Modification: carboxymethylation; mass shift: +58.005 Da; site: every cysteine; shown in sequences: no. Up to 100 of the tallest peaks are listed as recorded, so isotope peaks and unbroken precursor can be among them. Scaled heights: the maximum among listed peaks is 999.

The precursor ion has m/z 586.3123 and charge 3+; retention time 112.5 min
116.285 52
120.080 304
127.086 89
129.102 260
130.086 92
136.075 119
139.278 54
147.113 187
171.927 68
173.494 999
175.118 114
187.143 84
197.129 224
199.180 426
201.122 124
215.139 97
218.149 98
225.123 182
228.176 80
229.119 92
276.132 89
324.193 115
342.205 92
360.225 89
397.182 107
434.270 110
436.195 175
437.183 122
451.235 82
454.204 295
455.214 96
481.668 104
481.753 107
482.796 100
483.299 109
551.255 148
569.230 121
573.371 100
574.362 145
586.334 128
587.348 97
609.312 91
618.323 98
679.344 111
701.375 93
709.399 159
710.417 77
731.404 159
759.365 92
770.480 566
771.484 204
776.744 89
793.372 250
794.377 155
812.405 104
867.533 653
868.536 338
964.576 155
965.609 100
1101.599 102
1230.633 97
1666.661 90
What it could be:
1. [-17.0265]-QLDPGGGQGPPPVTLAAAK (confidence 0.99)
Elemental formula: C78H125N21O25
Backbone bonds with an ion: 10 of 18
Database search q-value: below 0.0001
Protein: Integrin alpha-3 (ITGA3, P26006)
Residues: 876-894
Ion assignments:
y1	147.113
y2	218.149
y4	360.225
y6	574.362
y8	770.480
y9	867.533
y9 2+	434.270
y10	964.576
y10 2+	482.796
y16 2+	709.399
b2	225.123
b6	551.255
y1-H2O	129.102
y1-NH3	130.086
y2-NH3	201.122
a2	197.129
int PGGGQ	397.182
int PGGGQG	454.204
y10 2+ 13C	483.299
y8 13C	771.484
y9 13C	868.536

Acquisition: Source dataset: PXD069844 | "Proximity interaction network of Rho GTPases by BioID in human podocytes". The biological material was derived from Homo sapiens. Sample details: material: immortalized podocytes, streptavidin pulldown. The digestion used trypsin. Run on Orbitrap Fusion.